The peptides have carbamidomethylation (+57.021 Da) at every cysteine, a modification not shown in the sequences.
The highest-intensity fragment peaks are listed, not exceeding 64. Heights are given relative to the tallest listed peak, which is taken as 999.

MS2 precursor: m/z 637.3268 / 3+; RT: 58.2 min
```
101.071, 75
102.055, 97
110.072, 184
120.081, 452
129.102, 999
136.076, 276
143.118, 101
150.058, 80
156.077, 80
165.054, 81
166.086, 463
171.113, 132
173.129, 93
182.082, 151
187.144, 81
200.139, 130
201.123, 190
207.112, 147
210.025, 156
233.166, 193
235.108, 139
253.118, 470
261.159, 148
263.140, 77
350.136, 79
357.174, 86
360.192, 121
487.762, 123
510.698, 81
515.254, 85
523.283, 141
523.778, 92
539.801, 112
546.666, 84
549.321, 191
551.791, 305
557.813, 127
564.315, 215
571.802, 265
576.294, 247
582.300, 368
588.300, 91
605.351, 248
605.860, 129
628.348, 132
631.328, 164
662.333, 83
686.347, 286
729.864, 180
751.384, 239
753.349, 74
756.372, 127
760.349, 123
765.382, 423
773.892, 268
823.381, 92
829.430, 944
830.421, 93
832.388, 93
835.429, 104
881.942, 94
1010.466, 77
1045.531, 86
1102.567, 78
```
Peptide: ISLGTDRRLDEDSAKSF (prob. 99%)
Backbone bonds with an ion: 8 of 16 | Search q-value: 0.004 | Taxon: Homo sapiens | Measured neutral mass: 1908.959 Da | Residues the ladder does not order: I1-S2, L3-D6, R7-D10, E11-D12
Peaks accounted for: 102.055: imm. E | 120.081: imm. F | 166.086: y1 | 173.129: a2 | 201.123: b2 | 235.108: y2-H2O | 253.118: y2 | 564.315: b10++ | 631.328: parent-H2O+++ | 662.333: y11++ | 686.347: b12++ | 729.864: b13++ | 756.372: b14-H2O++ | 765.382: b14++ | 829.430: b15++

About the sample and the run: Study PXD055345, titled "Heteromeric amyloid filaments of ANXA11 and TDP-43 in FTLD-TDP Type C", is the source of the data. Species: Homo sapiens. Recorded for this sample: material: prefrontal cortex, sarkosyl-insoluble filament extract; clinical group: FTLD-TDP type C; extract: sarkosyl-insoluble, chymotrypsin digest; fraction: 2. Protein cleavage by chymotrypsin. These are HCD spectra acquired on Q Exactive Plus.